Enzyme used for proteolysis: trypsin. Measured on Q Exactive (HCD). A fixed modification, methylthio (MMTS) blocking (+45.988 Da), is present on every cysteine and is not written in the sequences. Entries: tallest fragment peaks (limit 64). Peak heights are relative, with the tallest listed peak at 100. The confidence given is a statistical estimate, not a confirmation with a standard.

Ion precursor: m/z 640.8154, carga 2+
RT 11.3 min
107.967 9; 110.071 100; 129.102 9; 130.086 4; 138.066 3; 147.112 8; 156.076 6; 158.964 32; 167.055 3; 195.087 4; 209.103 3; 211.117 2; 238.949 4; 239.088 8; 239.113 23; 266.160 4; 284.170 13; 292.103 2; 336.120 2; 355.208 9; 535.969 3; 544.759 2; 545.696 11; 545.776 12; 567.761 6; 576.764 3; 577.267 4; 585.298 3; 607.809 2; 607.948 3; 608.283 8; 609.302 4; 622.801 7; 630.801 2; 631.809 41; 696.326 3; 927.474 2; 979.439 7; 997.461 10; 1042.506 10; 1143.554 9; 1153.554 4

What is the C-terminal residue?
Lysine (K).

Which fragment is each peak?
y1 +K = 147.112 | y2 +H = 284.170 | y3 +A = 355.208 | y5 +TE = 585.298 | y8 +TQI = 927.474 | y9 +D = 1042.506 | y10 +T = 1143.554 | b2 +HT = 239.113 | b6 = 696.326 | b9 +TEA = 997.461 | b10^2 +H = 567.761 | y1-H2O = 129.102 | y1-NH3 = 130.086 | y2-H2O = 266.160 | b9-H2O = 979.439 | a2 = 211.117 | prec-H2O^2 = 631.809 | int AH = 209.103 | Imm-H = 110.071

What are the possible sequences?
HTDTQITEAHK
Confidence in the match: firm

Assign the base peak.
m/z 110.071 corresponds to Imm-H, i.e. the immonium ion of histidine.

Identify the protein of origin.
Highly divergent homeobox (HDX, Q7Z353), residues 125 to 135.